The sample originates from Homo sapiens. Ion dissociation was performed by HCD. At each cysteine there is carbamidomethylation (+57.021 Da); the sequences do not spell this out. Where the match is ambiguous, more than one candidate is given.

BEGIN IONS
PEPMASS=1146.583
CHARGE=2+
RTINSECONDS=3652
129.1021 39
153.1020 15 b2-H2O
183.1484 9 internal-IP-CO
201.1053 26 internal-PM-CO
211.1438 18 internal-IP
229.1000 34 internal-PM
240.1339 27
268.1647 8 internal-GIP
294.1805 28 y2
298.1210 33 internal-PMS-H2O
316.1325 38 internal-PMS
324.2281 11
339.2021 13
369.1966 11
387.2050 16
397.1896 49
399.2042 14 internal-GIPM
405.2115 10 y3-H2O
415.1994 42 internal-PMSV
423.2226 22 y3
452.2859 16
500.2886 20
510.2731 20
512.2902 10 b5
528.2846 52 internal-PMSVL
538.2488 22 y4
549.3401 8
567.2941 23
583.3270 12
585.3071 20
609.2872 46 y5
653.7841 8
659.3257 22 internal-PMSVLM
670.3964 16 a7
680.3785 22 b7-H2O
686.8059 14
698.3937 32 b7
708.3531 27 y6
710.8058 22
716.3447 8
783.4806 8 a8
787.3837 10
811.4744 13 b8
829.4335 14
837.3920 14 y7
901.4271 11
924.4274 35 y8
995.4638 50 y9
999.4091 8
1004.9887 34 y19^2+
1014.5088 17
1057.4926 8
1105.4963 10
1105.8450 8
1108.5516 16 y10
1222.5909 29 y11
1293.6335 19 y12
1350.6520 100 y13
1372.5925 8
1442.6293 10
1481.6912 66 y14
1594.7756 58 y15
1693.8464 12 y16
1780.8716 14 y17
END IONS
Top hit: LGIPMSVLMGANIASEVADEKF - high, 99%
Modified residues: none
Molecular formula: C101H166N24O32S2
Theoretical neutral mass: 2291.1541 Da
Explained intensity: 70%
Backbone bonds with an ion: 17 of 21
Source protein: Glycerol-3-phosphate dehydrogenase [NAD(+)], cytoplasmic (GPD1, P21695)
Observed mass: 2291.151 Da
Order not shown by the fragments: L1-I3, P4-M5, K21-F22